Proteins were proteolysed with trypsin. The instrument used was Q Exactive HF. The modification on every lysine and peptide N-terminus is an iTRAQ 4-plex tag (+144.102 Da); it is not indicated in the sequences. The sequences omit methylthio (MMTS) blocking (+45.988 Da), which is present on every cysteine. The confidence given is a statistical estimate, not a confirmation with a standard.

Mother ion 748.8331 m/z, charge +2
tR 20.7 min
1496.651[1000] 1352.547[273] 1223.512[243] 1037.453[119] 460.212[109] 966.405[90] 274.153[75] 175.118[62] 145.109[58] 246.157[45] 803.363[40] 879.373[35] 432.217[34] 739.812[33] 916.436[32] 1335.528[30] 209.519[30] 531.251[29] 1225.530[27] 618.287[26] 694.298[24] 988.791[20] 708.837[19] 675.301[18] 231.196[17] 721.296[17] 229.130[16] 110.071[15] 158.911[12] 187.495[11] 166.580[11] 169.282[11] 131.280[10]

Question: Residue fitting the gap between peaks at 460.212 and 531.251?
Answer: Observed difference: 71.039. Matching residue: alanine (A). Residue mass: 71.037.

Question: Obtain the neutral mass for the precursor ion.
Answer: 1495.652 Da, which is the difference m/z − 1.00728 multiplied by 2.

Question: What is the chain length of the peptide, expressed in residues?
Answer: Number of residues: 12.

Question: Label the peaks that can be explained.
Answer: {"y1": 175.12, "y5": 694.30, "y7": 879.37, "y8": 966.41, "y9": 1037.45, "y11": 1223.51, "b1": 274.15, "b3": 460.21, "b4": 531.25, "b5": 618.29, "b6": 675.30, "b7": 803.36, "b8": 916.44, "a1": 246.16, "a3": 432.22, "parent": 1496.65, "whole tag": 145.11}

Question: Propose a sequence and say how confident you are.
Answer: EGEASGQLQCER
Estimated confidence: secure